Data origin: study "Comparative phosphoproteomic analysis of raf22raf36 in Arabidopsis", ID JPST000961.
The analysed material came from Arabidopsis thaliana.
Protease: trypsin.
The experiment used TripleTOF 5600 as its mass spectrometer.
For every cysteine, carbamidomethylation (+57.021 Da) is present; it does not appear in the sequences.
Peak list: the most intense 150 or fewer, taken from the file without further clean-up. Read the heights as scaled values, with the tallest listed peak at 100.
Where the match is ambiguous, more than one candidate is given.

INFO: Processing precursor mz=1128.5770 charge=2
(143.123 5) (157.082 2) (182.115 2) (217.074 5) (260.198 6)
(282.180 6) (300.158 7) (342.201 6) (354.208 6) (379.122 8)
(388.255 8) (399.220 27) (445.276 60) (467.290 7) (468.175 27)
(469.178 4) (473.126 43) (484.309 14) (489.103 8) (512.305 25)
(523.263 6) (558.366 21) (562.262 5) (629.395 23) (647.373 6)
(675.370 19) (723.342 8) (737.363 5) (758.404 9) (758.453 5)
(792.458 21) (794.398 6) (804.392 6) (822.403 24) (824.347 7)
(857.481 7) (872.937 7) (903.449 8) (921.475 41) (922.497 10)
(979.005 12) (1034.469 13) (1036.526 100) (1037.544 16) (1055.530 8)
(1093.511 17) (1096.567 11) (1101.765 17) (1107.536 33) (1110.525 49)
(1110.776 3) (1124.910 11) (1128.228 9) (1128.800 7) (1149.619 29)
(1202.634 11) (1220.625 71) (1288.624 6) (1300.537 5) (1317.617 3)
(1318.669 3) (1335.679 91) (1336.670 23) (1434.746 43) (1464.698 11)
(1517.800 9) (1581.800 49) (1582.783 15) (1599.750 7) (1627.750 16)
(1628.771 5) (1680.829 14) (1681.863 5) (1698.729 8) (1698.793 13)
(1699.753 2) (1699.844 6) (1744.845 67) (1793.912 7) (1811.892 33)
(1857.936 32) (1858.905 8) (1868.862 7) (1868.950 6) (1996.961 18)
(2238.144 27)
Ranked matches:
#1 GIEVLYM[Oxidation]VDAIDEYAIGQLK (prob. 99%)
PTMs: oxidation on M7
Calculated mass: 2255.1395 Da
Error: -0.0 ppm
Matched intensity: 69%
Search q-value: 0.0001
Order taken from the database: G1-E3, D9-A10, D12-E13, L19-K20
Fragment assignments: 260.20 -> y2, 300.16 -> b3, 342.20 -> int. IEV, 388.26 -> y3, 399.22 -> b4, 445.28 -> y4, 484.31 -> a5, 512.31 -> b5, 558.37 -> y5, 629.40 -> y6, 647.37 -> a6, 675.37 -> b6, 758.40 -> b7-CH4SO, 792.46 -> y7, 804.39 -> b7-H2O, 822.40 -> b7, 857.48 -> b8-CH4SO, 872.94 -> y15++, 903.45 -> b8-H2O, 921.48 -> b8, 979.01 -> y17++, 1036.53 -> y9, 1107.54 -> b10, 1149.62 -> y10, 1202.63 -> b11-H2O, 1220.63 -> b11, 1317.62 -> b12-H2O, 1318.67 -> y12-NH3, 1335.68 -> y12, 1336.67 -> y12 isotope, 1434.75 -> y13, 1464.70 -> b13, 1581.80 -> y14, 1599.75 -> a14, 1627.75 -> b14, 1698.79 -> b15, 1744.85 -> y15, 1811.89 -> b16, 1857.94 -> y16, 1868.86 -> b17, 1996.96 -> b18